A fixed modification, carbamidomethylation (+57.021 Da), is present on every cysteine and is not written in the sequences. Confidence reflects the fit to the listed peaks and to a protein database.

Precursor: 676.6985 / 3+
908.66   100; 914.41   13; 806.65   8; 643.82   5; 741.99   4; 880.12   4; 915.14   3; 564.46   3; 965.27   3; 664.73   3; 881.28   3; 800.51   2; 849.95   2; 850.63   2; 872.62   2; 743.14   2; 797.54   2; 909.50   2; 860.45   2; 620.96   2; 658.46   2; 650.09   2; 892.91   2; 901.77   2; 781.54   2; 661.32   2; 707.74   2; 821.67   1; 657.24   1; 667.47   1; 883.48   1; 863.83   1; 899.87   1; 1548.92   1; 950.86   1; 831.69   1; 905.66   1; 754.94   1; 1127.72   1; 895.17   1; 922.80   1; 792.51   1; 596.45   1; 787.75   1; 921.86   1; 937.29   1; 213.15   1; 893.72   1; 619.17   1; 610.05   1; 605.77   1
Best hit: VIGFENQLPWHLPNDLK(+8) - very strong, 99%
Modified residues: a heavy SILAC label on K17; Chemical formula: C89[13C]6H142N22[15N]2O25; Theoretical neutral mass: 2027.0720 Da; Precursor mass error: +0.8 ppm; Matched intensity: 61%; Order taken from the database: N6-L8, P9-K17
Peak labels: y15++ = 908.66; y13++ = 806.65; y16+++ = 643.82; y12++ = 741.99; y14++ = 880.12; y9++ = 564.46; y16++ = 965.27

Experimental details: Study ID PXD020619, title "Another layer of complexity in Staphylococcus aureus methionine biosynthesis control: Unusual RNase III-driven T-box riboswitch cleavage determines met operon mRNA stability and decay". The sample was obtained from Staphylococcus aureus subsp. aureus str. Newman. Enzyme used for proteolysis: trypsin. Fragmented by CID. The fragment scans are low resolution (about ±0.5 m/z).